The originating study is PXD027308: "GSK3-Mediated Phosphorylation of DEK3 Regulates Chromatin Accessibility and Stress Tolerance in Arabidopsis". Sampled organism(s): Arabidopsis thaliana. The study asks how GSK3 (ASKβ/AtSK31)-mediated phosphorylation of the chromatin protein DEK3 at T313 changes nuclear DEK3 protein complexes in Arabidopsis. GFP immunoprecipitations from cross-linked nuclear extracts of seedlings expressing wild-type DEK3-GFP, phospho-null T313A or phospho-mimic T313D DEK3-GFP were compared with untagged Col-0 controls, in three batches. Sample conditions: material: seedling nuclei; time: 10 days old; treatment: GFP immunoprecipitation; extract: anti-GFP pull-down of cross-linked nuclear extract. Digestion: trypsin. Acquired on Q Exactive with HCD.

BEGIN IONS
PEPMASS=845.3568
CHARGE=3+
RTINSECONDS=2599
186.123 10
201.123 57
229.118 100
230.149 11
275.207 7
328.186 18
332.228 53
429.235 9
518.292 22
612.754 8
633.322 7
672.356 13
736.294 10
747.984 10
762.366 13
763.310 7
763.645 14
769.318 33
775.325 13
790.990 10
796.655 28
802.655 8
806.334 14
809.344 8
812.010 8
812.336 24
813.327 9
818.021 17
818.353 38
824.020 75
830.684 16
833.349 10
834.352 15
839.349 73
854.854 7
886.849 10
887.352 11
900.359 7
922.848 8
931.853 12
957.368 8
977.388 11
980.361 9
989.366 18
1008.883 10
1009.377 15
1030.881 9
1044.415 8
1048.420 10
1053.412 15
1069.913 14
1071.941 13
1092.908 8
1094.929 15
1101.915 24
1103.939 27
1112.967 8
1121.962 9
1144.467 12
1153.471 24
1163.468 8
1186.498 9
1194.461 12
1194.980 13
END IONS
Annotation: [(229.118, "b2"), (824.020, "prec-64(3+)"), (839.349, "prec-18(3+)"), (201.123, "a2"), (332.228, "y3"), (769.318, "y21(3+)"), (1103.939, "y20(2+)"), (812.336, "y22(3+)"), (1101.915, "b20(2+)"), (1153.471, "y21(2+)"), (518.292, "y5"), (989.366, "y18(2+)"), (328.186, "b3"), (1009.377, "b18(2+)+i"), (1094.929, "y20-18(2+)"), (1053.412, "y19(2+)"), (672.356, "b6"), (1071.941, "y20-64(2+)"), (762.366, "y7"), (931.853, "y17(2+)"), (1144.467, "y21-18(2+)"), (887.352, "b16(2+)+i"), (230.149, "TK internal"), (1008.883, "b18(2+)"), (736.294, "y20(3+)"), (186.123, "GK internal"), (886.849, "b16(2+)"), (429.235, "b4"), (980.361, "y18-18(2+)"), (922.848, "y17-18(2+)"), (1092.908, "b20-18(2+)"), (957.368, "y18-64(2+)"), (275.207, "y2"), (633.322, "y6")]
Top hit: VEVTKDEGQAEATNM[+15.9949]DEDADGKK + a calcium ion in place of two protons (+37.947 Da) (site open)
Posterior probability: 0.90
Precursor neutral mass: 2533.049 Da